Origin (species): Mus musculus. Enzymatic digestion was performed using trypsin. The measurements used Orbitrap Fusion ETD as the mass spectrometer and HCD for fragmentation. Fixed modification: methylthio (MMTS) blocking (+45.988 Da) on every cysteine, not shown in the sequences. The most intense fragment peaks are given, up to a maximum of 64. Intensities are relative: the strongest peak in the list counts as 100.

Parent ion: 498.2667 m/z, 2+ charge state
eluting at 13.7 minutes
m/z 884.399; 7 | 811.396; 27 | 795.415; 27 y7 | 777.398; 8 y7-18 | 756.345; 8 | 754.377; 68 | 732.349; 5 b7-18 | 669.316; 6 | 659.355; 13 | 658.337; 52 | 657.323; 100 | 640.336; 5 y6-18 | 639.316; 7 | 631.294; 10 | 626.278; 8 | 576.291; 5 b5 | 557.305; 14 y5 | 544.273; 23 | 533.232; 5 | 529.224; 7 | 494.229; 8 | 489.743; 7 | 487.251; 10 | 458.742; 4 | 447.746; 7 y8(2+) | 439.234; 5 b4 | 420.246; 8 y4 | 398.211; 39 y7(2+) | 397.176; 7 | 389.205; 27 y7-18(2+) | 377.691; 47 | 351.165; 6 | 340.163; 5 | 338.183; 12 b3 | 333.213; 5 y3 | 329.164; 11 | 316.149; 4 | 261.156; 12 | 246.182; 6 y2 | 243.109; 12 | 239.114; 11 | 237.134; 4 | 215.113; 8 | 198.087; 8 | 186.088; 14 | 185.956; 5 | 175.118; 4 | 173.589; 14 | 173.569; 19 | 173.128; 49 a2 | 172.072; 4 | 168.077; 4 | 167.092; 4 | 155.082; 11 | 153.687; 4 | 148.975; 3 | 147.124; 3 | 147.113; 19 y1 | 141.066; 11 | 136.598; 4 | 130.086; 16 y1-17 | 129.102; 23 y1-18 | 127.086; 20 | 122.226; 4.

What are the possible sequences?
1. TVHTHSSVK: 99%

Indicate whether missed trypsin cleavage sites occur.
No, none.

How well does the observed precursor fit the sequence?
Calculated m/z 498.2671 implies an error of -0.7 ppm.